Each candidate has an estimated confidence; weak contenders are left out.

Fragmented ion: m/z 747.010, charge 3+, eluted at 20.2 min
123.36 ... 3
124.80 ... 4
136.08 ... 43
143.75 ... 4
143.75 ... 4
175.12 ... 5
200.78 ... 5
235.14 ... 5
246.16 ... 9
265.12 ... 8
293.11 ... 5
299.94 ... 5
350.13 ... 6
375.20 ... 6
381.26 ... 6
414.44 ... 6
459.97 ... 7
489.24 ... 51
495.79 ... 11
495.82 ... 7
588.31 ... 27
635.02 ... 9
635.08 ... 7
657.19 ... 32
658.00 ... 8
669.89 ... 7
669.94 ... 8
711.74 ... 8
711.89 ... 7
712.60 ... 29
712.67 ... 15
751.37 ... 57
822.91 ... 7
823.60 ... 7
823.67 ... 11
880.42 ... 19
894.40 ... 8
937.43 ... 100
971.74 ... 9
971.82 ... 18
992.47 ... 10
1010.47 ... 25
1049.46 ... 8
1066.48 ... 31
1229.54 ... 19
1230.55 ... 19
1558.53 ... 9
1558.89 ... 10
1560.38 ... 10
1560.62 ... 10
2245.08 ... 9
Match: GKYTSTDGTVYEGEYVNEAR
Confidence: 99%
Elemental formula: C96H143N25O37
Monoisotopic mass: 2238.0077 Da
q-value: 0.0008
Observed mass: 2238.008 Da
Explained peaks:
937.43  y_8
751.37  y_6
489.24  y_4
136.08  Imm-Y
1066.48  y_9
588.31  y_5
1010.47  b_10
1230.55  y_10 M+1
880.42  y_7
1229.54  y_10
992.47  b_10-H2O
246.16  y_2
265.12  int. YT
375.20  y_3
350.13  int. YEG
175.12  y_1
293.11  int. YE

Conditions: The origin of the sample is Spironucleus salmonicida. Recorded for this sample: extract: native anti-HA co-immunoprecipitation eluate. Cleaved with trypsin. The experiment used Orbitrap Fusion Lumos as its mass spectrometer.